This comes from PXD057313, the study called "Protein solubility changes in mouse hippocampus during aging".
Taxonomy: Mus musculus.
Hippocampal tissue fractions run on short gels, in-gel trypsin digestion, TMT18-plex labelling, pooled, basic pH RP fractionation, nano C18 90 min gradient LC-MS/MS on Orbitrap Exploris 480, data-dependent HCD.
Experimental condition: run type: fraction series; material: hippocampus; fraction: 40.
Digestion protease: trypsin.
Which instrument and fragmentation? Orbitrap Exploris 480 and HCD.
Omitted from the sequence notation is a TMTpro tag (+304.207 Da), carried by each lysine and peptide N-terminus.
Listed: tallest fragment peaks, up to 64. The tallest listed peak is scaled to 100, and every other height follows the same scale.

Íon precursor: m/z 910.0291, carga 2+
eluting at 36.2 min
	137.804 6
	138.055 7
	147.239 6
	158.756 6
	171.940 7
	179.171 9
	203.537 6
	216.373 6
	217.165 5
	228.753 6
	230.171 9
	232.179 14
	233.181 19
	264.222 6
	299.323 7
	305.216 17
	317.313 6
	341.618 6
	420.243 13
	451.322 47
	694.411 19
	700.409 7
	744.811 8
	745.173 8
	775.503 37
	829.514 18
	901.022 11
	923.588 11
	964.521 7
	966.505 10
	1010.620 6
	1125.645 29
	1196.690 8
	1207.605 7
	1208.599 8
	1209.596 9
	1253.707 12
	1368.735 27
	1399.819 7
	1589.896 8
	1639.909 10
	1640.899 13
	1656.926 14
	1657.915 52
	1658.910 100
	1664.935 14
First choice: DKASDAGDK, secure, 99%
Modified residues: only the fixed ones
Elemental formula: C59[13C]21H134N14[15N]6O26
Share of listed intensity explained: 32%
Cleavages seen: 7 of 8
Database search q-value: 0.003
Protein match: Disks large-associated protein 4 (Dlgap4, B1AZP2)
Organism: Mus musculus
Measured neutral mass: 1818.044 Da
Order not fixed by the main ion series: K2-A3
Identified fragments:
	137.804 6 (unassigned)
	138.055 7 (unassigned)
	147.239 6 (unassigned)
	158.756 6 (unassigned)
	171.940 7 (unassigned)
	179.171 9 (unassigned)
	203.537 6 (unassigned)
	216.373 6 (unassigned)
	217.165 5 (unassigned)
	228.753 6 (unassigned)
	230.171 9 (unassigned)
	232.179 14 (unassigned)
	233.181 19 (unassigned)
	264.222 6 (unassigned)
	299.323 7 (unassigned)
	305.216 17 (intact tag)
	317.313 6 (unassigned)
	341.618 6 (unassigned)
	420.243 13 (b1+)
	451.322 47 (y1+)
	694.411 19 (y4+)
	700.409 7 (y8++)
	744.811 8 (unassigned)
	745.173 8 (unassigned)
	775.503 37 (unassigned)
	829.514 18 (unassigned)
	901.022 11 (precursor-H2O++)
	923.588 11 (b3+)
	964.521 7 (unassigned)
	966.505 10 (unassigned)
	1010.620 6 (b4+)
	1125.645 29 (b5+)
	1196.690 8 (b6+)
	1207.605 7 (unassigned)
	1208.599 8 (unassigned)
	1209.596 9 (unassigned)
	1253.707 12 (b7+)
	1368.735 27 (b8+)
	1399.819 7 (y8+)
	1589.896 8 (unassigned)
	1639.909 10 (unassigned)
	1640.899 13 (unassigned)
	1656.926 14 (unassigned)
	1657.915 52 (unassigned)
	1658.910 100 (unassigned)
	1664.935 14 (unassigned)